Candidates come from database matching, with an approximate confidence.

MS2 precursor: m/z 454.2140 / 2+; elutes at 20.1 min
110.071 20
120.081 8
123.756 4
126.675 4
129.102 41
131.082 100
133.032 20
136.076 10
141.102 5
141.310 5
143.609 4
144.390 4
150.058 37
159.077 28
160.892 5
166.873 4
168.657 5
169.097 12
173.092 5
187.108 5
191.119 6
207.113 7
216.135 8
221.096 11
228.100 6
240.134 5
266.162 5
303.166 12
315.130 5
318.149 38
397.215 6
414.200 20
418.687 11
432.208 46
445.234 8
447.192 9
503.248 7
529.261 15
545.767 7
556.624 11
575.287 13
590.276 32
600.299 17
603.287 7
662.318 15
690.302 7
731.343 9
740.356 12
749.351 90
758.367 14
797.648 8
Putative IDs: {"SASSKEPAM": "99%"}
Modifications: none | Formula: C36H62N10O15S | Monoisotopic mass: 906.4117 Da | Error: +1.9 ppm | Cleavages seen: 7 of 8 | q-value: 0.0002 | From protein: WD repeat and HMG-box DNA-binding protein 1 (WDHD1, O75717) | Location: 917-925 | Organism: Homo sapiens | Precursor neutral mass: 906.413 Da
Marked peaks:
- 131.082: a2
- 141.102: internal-PA-28
- 150.058: y1
- 159.077: b2
- 169.097: internal-PA
- 216.135: internal-SK
- 221.096: y2
- 228.100: b3-18
- 303.166: internal-SSK
- 315.130: b4-18
- 318.149: y3
- 432.208: internal-SSKE
- 447.192: y4
- 575.287: y5
- 590.276: b6
- 662.318: y6
- 731.343: y7-18
- 740.356: b8-18
- 749.351: y7
- 758.367: b8

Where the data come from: The origin of the sample is Homo sapiens. Experimental condition: material: primary tumor tissue (large intestine); clinical group: colorectal adenocarcinoma; extract: HLA class I peptides (W6/32 immunoprecipitation). Prep note: protease digestion skipped. The mass spectrometer used for acquisition was Orbitrap Ascend.